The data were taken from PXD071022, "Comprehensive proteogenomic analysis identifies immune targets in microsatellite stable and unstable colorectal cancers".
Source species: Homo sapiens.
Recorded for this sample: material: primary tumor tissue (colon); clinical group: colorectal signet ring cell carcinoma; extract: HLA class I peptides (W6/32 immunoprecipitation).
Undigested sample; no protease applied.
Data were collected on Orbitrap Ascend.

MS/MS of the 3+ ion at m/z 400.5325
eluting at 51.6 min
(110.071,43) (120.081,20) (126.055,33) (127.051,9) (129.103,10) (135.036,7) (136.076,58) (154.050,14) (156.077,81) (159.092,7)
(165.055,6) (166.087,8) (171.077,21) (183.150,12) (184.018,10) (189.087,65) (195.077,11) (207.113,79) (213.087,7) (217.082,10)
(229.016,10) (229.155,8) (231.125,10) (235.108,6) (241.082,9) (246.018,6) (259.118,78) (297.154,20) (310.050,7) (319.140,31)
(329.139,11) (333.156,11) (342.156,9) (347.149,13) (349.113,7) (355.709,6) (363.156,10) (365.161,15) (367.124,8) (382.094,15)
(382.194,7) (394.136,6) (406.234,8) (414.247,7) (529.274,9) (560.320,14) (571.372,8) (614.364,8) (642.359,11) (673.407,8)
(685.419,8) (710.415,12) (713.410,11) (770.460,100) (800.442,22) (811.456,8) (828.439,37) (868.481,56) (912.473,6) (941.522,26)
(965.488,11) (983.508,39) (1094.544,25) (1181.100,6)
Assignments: 110.071 Imm-H | 156.077 y1+ | 159.092 Imm-W | 189.087 a2+ | 217.082 b2+ | 342.156 y2+ | 355.709 y5++ | 406.234 y6++ | 414.247 GTVR internal | 710.415 y5+ | 811.456 y6+ | 868.481 y7+ | 965.488 y8-H2O+ | 983.508 y8+ | 1094.544 y9-H2O+
Likeliest peptide: SEDGTVRIWH
Probability: 99%
Elemental formula: C52H78N16O17; Share of listed intensity explained: 31%; Cleavages seen: 6 of 9; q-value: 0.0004; Source protein: Coatomer subunit beta' (COPB2, P35606); Organism: Homo sapiens; Residues whose order the peaks leave open: S1-E2, V6-I8